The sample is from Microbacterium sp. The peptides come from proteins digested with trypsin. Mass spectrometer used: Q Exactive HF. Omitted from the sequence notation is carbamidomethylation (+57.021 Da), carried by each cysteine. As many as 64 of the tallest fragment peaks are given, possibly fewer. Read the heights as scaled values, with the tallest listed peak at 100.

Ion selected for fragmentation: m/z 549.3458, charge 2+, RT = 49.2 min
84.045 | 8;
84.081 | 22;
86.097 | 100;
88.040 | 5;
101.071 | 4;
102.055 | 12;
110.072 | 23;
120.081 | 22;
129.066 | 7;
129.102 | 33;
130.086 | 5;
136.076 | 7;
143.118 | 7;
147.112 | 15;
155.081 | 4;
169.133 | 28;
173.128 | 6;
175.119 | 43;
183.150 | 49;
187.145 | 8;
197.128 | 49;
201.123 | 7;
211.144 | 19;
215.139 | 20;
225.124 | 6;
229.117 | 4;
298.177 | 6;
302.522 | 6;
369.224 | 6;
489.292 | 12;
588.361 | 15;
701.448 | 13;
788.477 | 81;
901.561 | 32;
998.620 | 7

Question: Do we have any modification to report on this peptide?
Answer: None.

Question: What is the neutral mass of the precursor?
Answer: 1096.677 Da; that is (m/z − 1.00728) times 2.

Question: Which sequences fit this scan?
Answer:
  VPISLVWKR: 99%

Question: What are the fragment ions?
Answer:
immonium K-NH3	84.081
immonium L/I	86.097
a2	169.133
int. IS-CO	173.128
y1	175.119
int. PI-CO	183.150
b2	197.128
int. IS	201.123
int. PI	211.144
int. PIS	298.177
y3	489.292
y4	588.361
y5	701.448
y6	788.477
y7	901.561
y8	998.620